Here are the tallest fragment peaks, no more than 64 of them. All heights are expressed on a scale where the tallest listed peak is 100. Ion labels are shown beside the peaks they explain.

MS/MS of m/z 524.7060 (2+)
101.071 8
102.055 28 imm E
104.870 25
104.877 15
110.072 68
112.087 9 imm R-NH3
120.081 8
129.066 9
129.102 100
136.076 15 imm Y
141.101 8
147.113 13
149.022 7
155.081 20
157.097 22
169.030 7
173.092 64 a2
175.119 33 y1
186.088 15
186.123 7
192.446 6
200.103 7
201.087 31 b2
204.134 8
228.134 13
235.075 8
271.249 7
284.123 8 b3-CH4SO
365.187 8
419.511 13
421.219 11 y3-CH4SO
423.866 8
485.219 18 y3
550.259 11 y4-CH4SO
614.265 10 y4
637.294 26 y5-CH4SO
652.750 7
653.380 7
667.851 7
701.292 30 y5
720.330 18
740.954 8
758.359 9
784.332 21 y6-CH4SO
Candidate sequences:
1. AEM(+15.99)SEYM(+15.99)R - high
Modifications: oxidation on M3 and oxidation on M7
Molecular formula: C41H65N11O17S2
Precursor mass error: -2.6 ppm
Intensity explained: 40%
Backbone bonds with an ion: 5 of 7
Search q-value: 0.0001
Protein: Argininosuccinate synthase (argG, Q7WKW7)
Position in protein: 170-177
Measured neutral mass: 1047.397 Da
Order not fixed by the main ion series: A1-E2, Y6-M7

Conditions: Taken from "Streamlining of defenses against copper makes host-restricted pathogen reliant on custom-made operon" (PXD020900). The sample was taken from Bordetella bronchiseptica. Recorded for this sample: material: cells; medium: Stainer-Scholte medium. Protease: trypsin. Spectra were acquired on Q Exactive.